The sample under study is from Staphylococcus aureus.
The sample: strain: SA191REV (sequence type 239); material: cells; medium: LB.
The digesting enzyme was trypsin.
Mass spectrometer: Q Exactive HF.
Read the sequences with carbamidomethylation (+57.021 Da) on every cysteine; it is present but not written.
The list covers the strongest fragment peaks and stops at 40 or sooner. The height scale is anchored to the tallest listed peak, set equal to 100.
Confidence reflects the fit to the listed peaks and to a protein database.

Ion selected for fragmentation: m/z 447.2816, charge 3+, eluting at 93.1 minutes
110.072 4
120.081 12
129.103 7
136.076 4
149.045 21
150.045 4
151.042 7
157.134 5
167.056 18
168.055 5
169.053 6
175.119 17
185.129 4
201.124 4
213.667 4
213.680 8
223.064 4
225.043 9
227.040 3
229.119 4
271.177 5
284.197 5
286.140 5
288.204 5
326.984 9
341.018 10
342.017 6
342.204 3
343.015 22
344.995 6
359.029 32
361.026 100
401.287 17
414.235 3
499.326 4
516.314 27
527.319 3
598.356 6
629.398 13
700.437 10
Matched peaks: 175.119 -> y_1 +R; 288.204 -> y_2 +L; 401.287 -> y_3 +L; 516.314 -> y_4 +D; 629.398 -> y_5 +I; 700.437 -> y_6 +A; 414.235 -> b_4; 527.319 -> b_5 +I; 271.177 -> y_2-NH3; 499.326 -> a_5; 284.197 -> int(GIL); 286.140 -> int(DGI); 342.204 -> int(IDL)
Assignment: LKDGILAIDLLR, near certain
Formula: C61H110N16O17 | Mass error: -0.4 ppm | From protein: tRNA uridine 5-carboxymethylaminomethyl modification enzyme MnmG (mnmG, P64229) | Protein positions: 500-511 | Neutral mass: 1338.823 Da | Order taken from the database: L1-G4